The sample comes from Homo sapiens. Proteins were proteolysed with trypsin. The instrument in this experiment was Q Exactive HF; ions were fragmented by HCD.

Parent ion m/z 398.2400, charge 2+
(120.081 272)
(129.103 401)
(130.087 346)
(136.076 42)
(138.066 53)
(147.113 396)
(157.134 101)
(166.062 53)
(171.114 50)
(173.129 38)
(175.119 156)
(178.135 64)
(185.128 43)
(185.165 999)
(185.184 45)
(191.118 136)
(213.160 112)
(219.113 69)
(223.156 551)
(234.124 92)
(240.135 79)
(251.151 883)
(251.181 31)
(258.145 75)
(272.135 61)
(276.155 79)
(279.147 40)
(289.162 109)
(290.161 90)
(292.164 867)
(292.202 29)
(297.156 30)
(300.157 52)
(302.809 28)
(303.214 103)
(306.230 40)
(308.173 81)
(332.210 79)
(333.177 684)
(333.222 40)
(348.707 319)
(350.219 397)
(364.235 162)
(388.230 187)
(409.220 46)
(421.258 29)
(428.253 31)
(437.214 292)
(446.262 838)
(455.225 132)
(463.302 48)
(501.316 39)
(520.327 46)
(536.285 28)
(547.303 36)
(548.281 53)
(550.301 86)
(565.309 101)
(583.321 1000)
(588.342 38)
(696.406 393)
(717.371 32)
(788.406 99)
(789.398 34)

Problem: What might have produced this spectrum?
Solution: VLHIGEK [0.99]

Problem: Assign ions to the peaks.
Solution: 583.321: y5+ | 185.165: a2+ | 251.151: internal LH | 292.164: y5++ | 446.262: y4+ | 333.177: y3+ | 223.156: internal LH-CO | 129.103: y1-H2O+ | 350.219: b3+ | 147.113: y1+ | 696.406: y6+ | 130.087: y1-NH3+ | 348.707: y6++ | 437.214: internal HIGE | 364.235: internal LHI | 213.160: b2+ | 565.309: y5-H2O+ | 308.173: internal HIG | 332.210: b3-H2O+ | 276.155: y2+ | 258.145: y2-H2O+ | 300.157: internal IGE | 171.114: internal IG | 463.302: b4+ | 520.327: b5+ | 428.253: y4-H2O+ | 421.258: internal LHIG

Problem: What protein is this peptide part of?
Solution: Thyroxine-binding globulin (SERPINA7, P05543), residues 354 to 360.

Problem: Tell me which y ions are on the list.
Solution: y1, y2, y3, y4, y5 and y6.